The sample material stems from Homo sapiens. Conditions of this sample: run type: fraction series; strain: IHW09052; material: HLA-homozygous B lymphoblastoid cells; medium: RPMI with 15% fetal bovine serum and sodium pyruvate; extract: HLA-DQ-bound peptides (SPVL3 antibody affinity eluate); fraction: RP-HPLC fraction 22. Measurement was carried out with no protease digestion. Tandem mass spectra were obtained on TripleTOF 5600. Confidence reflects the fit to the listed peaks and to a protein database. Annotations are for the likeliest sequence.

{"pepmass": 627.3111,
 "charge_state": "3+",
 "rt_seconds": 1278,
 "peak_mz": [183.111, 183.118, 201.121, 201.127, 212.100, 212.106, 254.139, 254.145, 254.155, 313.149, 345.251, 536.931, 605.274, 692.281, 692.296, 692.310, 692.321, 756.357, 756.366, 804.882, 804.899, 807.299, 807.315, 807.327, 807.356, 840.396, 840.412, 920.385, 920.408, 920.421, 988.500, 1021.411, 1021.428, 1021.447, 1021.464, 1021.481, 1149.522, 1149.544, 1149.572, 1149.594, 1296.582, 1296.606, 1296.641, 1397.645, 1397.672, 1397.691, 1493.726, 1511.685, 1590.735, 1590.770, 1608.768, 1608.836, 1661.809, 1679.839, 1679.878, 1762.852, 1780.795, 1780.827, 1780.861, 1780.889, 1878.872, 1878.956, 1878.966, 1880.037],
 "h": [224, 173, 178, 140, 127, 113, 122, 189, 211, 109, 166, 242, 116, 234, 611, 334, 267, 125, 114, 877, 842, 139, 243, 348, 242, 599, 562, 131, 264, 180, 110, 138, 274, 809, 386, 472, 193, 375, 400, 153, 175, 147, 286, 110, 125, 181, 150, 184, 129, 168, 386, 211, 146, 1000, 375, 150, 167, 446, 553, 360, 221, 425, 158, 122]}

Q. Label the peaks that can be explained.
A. 183.111 is b2-H2O, 201.121 is b2, 254.145 is b3-H2O, 313.149 is internal-PNT, 605.274 is y4, 692.296 is y5, 756.357 is y12++, 804.882 is y13++, 807.327 is y6, 840.412 is y14++, 920.408 is y7, 1021.464 is y8, 1149.544 is y9, 1296.606 is y10, 1397.672 is y11, 1493.726 is y12-H2O, 1511.685 is y12, 1590.770 is y13-H2O, 1608.768 is y13, 1661.809 is y14-H2O, 1762.852 is y15-H2O, 1780.861 is y15

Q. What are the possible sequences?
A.
- VTAPNTFKTLDSWRDE	confident